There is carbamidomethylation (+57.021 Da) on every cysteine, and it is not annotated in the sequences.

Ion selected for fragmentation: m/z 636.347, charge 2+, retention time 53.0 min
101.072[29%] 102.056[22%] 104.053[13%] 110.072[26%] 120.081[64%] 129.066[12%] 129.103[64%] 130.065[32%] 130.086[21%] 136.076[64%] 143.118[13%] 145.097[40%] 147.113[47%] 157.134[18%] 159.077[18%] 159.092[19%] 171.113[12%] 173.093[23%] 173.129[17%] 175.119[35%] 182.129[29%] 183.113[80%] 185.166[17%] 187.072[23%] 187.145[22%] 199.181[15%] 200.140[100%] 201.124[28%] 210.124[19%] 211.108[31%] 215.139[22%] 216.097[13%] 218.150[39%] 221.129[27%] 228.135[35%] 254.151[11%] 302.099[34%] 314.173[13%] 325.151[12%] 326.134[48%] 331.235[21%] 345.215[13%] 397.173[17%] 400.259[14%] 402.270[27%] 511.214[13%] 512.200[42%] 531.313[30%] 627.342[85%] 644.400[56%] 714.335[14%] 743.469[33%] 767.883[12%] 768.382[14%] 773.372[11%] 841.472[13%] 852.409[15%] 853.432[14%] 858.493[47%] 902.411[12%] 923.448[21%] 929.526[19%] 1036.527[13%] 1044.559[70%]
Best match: QVDADVLEALAK
ID confidence: 99%
Other candidates: none close
Molecular formula: C55H94N14O20
Explained intensity: 60%
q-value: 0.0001
Marked peaks:
- a1, 101.072
- imm E, 102.056
- y1-H2O, 129.103
- y1-NH3, 130.086
- y1, 147.113
- DA-CO internal, 159.077
- DA internal, 187.072
- a2, 200.140
- y2-NH3, 201.124
- b2-H2O, 210.124
- b2-NH3, 211.108
- y2, 218.150
- b2, 228.135
- DAD internal, 302.099
- LEA internal, 314.173
- b3-H2O, 325.151
- b3-NH3, 326.134
- y3, 331.235
- b4-NH3, 397.173
- y4, 402.270
- b5-H2O, 511.214
- b5-NH3, 512.200
- y5, 531.313
- prec-H2O^2, 627.342
- y6, 644.400
- y7, 743.469
- y8-NH3, 841.472
- b8-H2O, 852.409
- y8, 858.493
- b9-H2O, 923.448
- y9, 929.526
- b10-H2O, 1036.527
- y10, 1044.559

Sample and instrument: Protease: trypsin.